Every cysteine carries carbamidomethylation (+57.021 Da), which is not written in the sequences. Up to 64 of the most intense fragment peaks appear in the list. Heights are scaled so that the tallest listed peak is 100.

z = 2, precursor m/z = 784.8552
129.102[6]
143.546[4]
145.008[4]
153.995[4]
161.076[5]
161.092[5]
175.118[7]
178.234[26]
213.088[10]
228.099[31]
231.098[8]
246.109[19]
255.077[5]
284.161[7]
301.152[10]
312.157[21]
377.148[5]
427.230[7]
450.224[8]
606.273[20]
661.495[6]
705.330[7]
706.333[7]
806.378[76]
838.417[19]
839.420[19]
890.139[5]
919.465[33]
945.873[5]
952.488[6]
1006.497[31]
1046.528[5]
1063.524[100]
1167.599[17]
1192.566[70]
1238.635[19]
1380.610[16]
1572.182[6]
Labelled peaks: y1 +R at 175.118; y5 at 606.273; y6 +V at 705.330; y7 +T at 806.378; y8 +I at 919.465; y9 +S at 1006.497; y10 +G at 1063.524; y11 +E at 1192.566; y13 +GM at 1380.610; b3 +TSG at 246.109; b4 +M at 377.148; b3-H2O at 228.099; a2 at 161.092
Leading candidate: TSGMEGSITVNGMER
Probability correct: 0.99
Modifications: none | Monoisotopic mass: 1567.6970 Da | Precursor mass error: -0.8 ppm | Bond coverage: 10 of 14 | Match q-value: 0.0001 | Observed mass: 1567.696 Da

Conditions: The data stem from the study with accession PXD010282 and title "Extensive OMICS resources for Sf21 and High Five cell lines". Species in the dataset: Spodoptera frugiperda and Trichoplusia ni. Experimental condition: strain: High Five; material: cells; extract: tryptic peptides, high pH reversed-phase prefractionated; method: MaxQuant Andromeda peak list, HCD FTMS. The proteins were cleaved with trypsin. These are deconvoluted peaks, so an ion of higher charge, the precursor included, can appear at its 1+ m/z.